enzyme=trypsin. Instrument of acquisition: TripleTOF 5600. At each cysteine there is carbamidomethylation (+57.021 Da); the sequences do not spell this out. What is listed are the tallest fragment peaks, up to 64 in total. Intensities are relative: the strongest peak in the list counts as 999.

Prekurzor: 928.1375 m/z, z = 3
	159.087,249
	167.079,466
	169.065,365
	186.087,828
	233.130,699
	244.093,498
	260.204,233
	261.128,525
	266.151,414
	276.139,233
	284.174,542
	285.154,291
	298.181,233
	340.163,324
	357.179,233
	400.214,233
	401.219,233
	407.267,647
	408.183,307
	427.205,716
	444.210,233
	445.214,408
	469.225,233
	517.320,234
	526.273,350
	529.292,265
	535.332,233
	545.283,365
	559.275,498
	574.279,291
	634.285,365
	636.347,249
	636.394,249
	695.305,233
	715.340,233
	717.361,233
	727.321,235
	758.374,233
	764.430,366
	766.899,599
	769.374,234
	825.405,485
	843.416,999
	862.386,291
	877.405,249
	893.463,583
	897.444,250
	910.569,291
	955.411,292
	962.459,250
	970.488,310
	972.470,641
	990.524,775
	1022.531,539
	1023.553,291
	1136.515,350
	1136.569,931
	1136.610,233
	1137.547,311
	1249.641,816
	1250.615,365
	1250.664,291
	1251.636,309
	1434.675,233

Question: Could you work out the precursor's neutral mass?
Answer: M = (m/z − 1.00728) × 3 = 2781.391 Da.

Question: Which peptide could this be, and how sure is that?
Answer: GQLTTDQVFPYPSVLNEEQTQFLK
Conf.: almost certain
Close rivals: none

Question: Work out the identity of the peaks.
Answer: 186.087 is b2, 357.179 is internal LNE, 400.214 is b4, 407.267 is y3, 444.210 is internal TDQV, 535.332 is y4, 727.321 is b7-NH3, 758.374 is y13-NH3++, 764.430 is y6, 766.899 is y13++, 825.405 is b8-H2O, 843.416 is b8, 893.463 is y7, 970.488 is y16++, 972.470 is b9-H2O, 1022.531 is y8, 1136.569 is y9, 1249.641 is y10, 1250.615 is b11, 1434.675 is b13